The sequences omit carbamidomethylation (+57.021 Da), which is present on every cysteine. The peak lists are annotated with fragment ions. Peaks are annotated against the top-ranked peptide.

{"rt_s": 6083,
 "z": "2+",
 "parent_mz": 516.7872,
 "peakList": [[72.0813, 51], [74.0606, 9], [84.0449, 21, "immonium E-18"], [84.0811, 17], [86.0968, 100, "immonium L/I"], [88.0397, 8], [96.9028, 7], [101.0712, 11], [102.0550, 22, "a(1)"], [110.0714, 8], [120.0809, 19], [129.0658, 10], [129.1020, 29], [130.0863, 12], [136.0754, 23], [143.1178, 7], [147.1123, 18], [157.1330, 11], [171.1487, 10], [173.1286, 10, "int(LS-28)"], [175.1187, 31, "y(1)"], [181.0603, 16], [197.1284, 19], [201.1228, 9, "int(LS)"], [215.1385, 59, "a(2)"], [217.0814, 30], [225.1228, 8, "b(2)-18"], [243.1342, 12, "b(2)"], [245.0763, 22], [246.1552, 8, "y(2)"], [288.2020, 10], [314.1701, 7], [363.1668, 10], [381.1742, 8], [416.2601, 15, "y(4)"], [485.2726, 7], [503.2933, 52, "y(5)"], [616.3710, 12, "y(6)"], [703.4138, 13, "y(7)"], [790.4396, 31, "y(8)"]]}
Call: ELSSLSGLAR - confident, 98%
Molecular formula: C43H77N13O16 | Calculated monoisotopic mass: 1031.5611 Da | Error: -1.2 ppm | Intensity explained: 51% | Bond coverage: 7 of 9 | Observed mass: 1031.560 Da

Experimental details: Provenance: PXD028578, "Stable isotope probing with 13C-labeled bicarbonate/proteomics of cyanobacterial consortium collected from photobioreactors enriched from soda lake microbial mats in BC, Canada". Stable isotope probing with 13C-bicarbonate combined with metaproteomics was used to follow carbon transfer from the cyanobacterium Candidatus Phormidium alkaliphilum to heterotrophic members of an alkaliphilic soda-lake consortium. Cultures from a stirred photobioreactor received 2% 13C bicarbonate under a 16:8 h light:dark cycle. Samples were taken initially and at the end of each day and night over two days. Proteolytic enzyme: trypsin. Tandem mass spectra were obtained on Q Exactive by means of HCD fragmentation.